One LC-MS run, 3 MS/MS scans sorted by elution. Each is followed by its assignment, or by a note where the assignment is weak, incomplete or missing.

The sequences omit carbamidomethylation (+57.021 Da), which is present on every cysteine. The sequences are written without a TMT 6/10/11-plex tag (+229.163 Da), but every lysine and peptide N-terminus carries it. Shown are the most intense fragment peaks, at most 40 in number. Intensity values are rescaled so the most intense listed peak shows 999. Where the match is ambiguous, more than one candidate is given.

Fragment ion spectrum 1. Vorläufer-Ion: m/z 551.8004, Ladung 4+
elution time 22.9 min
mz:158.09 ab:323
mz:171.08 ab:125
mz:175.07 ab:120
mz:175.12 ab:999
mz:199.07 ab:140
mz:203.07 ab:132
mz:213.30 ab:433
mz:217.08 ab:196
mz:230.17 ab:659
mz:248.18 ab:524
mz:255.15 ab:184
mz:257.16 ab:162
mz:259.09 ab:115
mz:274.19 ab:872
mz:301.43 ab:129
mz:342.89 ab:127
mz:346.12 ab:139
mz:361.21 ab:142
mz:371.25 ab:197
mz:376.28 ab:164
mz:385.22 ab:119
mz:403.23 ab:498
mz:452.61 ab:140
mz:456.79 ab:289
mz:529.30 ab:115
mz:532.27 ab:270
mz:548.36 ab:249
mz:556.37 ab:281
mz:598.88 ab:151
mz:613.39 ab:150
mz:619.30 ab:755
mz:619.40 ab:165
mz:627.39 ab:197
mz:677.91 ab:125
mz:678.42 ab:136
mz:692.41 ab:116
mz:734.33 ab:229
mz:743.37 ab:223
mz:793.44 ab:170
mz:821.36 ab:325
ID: KREGPIGGESDSEEVR with an M+1 precursor - 99%
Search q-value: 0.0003 | Organism: Mus musculus
Identified fragments: 175.12 (y1), 274.19 (y2), 619.30 (y5), 230.17 (whole tag), 403.23 (y3), 821.36 (y7), 158.09 (y1-NH3), 456.79 (b4-NH3^2), 532.27 (y4), 734.33 (y6), 627.39 (b8^2), 217.08 (internal-ES), 257.16 (y2-NH3), 598.88 (b7^2), 199.07 (internal-ES-H2O), 346.12 (internal-SEE), 203.07 (internal-SD), 342.89 (b5^3), 175.07 (internal-SD-CO), 385.22 (y3-H2O), 259.09 (internal-EE)

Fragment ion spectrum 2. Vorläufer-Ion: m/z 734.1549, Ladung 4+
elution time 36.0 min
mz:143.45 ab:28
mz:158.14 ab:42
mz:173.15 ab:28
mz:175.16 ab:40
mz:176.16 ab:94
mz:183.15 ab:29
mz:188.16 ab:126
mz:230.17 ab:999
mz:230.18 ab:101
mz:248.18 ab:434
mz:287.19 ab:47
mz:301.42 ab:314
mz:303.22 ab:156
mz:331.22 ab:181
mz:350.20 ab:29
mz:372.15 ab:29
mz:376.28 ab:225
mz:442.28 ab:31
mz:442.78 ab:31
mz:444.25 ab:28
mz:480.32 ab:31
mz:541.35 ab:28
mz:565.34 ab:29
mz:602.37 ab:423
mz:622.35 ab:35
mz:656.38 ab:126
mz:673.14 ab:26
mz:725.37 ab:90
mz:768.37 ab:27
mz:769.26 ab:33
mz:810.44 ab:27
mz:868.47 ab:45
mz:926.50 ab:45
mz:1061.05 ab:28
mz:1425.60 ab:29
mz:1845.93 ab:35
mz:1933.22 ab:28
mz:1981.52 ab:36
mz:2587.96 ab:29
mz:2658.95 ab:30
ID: TPLDKDDTENQEEKPEK with an M+1 precursor - 80%; TPLDKDDTEN[Deamidated]QEEKPEK - 5%
The 1 Da shift has two readings: isotope or deamidation.
Organism: Mus musculus
Identified fragments for the first candidate: 230.17 (whole tag), 602.37 (y3), 376.28 (y1), 331.22 (b1), 303.22 (a1), 656.38 (b4), 622.35 (b7^2), 480.32 (y4^2), 372.15 (internal-ENQ), 541.35 (b3)

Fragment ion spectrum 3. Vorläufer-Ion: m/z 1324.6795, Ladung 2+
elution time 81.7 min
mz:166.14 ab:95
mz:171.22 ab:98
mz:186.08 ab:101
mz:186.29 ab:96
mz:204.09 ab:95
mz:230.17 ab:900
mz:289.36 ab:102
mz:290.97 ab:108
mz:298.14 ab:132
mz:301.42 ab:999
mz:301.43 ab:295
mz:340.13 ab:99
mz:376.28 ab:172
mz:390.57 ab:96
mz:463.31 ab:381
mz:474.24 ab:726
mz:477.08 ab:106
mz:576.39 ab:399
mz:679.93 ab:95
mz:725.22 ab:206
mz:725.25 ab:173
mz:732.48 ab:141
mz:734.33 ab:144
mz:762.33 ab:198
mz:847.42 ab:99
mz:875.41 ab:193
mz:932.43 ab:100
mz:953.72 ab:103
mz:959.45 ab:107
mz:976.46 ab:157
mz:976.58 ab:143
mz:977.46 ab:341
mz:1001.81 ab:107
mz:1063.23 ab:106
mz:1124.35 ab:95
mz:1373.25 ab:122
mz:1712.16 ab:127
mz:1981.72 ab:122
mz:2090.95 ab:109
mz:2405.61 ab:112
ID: EDQCLTPEAWNVDQGVISK with an M+1 precursor - 85%
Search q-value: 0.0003 | Organism: Mus musculus
Identified fragments: 230.17 (whole tag), 474.24 (b2), 576.39 (y3), 463.31 (y2), 977.46 (b6 isotope), 762.33 (b4), 875.41 (b5), 376.28 (y1), 976.46 (b6), 734.33 (a4), 732.48 (y5), 298.14 (internal-PEA), 847.42 (a5)

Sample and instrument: Sampled organism(s): Mus musculus. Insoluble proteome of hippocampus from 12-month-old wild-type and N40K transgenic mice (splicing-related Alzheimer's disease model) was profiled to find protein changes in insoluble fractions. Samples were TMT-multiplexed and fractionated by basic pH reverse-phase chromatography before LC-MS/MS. The protease here was trypsin. The measurements used Q Exactive HF as the mass spectrometer and HCD for fragmentation.